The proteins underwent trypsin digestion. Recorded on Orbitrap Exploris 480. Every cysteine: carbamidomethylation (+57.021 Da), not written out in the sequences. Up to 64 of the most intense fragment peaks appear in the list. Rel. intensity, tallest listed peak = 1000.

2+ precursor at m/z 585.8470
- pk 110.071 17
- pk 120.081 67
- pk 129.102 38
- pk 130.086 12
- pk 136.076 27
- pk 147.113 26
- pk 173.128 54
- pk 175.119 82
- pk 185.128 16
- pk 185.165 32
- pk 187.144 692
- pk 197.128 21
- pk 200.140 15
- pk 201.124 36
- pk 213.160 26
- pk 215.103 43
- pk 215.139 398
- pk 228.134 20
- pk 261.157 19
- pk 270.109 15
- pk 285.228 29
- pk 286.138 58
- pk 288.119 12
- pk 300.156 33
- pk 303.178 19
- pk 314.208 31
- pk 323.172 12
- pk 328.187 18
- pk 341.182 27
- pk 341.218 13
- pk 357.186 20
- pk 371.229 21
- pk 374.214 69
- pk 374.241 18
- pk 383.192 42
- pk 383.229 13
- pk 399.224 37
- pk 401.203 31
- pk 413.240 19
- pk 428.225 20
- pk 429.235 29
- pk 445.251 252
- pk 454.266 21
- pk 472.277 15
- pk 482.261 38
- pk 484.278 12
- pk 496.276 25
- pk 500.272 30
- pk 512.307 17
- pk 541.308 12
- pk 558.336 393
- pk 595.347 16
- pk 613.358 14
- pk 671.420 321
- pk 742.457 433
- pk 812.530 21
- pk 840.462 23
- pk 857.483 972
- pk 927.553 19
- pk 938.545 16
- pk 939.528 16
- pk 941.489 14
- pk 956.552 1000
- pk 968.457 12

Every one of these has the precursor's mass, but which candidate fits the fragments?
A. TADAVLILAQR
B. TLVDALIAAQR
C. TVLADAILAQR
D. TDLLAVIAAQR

B, TLVDALIAAQR.

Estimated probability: 99%
Peak annotations: 175.12 is y1 | 185.13 is int. AL | 185.17 is int. LV-CO | 187.14 is a2 | 197.13 is b2-H2O | 213.16 is int. LV | 215.10 is int. VD | 215.14 is b2 | 286.14 is int. VDA | 300.16 is int. DAL | 303.18 is y2 | 314.21 is b3 | 328.19 is int. LVD | 357.19 is y3-NH3 | 374.21 is y3 | 399.22 is int. LVDA | 413.24 is int. DALI | 428.23 is y4-NH3 | 429.24 is b4 | 445.25 is y4 | 472.28 is a5 | 482.26 is b5-H2O | 500.27 is b5 | 541.31 is y5-NH3 | 558.34 is y5 | 595.35 is b6-H2O | 613.36 is b6 | 671.42 is y6 | 742.46 is y7 | 840.46 is y8-NH3 | 857.48 is y8 | 938.55 is y9-H2O | 939.53 is y9-NH3 | 956.55 is y9